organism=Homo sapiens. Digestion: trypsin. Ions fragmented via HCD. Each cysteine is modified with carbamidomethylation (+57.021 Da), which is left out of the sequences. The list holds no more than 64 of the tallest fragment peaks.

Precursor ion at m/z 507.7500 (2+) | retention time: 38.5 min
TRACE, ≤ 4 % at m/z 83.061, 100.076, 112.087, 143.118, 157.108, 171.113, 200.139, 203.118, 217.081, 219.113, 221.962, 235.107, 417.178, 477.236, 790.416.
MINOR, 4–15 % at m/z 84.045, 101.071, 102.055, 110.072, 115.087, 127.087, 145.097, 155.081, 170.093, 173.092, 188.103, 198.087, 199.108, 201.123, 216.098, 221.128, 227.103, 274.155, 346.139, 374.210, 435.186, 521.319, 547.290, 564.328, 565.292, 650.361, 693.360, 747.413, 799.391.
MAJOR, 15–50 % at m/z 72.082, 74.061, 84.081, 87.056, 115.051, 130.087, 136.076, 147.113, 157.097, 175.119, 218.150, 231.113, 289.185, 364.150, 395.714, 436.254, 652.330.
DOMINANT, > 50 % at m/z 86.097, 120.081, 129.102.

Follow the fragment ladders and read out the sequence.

The neutral mass is 1013.485 Da for the 2+ precursor at m/z 507.7500.

y series, read from the C-terminus, starting from water plus a proton (19.018):
y1 147.113: +128.095 = K
y2 218.150: +71.037 = A
y3 289.185: +71.035 = A
y4 436.254: +147.069 = F
y5 565.292: +129.038 = E
y6 652.330: +87.038 = S
y7 799.391: +147.061 = F
Gap from the last y ion to MH+: 215.10 = possibly N + T, or Q + S (order not shown)

b fragments, read from the N-terminus, starting with one proton (1.007):
b(n) 115.051: +114.044 = maybe N, or G + G
b(n) 216.098: +101.047 = T

Reading, N- to C-terminus: [gap 114.044]TFSEFAAK (unresolved stretches are given as masses).

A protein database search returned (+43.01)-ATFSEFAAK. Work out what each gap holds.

114.044: (+43.01)-A, 114.043 by calculation
The peptide's calculated mass is 1013.482 Da.

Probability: 99%
Fragment assignments: 147.113: y1, 218.150: y2, 289.185: y3, 436.254: y4, 565.292: y5, 652.330: y6, 799.391: y7, 115.051: b1, 216.098: b2, 129.102: y1-H2O, 130.087: y1-NH3, 200.139: y2-H2O, 201.123: y2-NH3, 547.290: y5-H2O, 198.087: b2-H2O, 87.056: a1, 188.103: a2, 346.139: int. FSE-H2O, 364.150: int. FSE, 435.186: int. SEFA, 74.061: T immonium, 84.045: E-H2O immonium, 84.081: K-NH3 immonium, 102.055: E immonium, 120.081: F immonium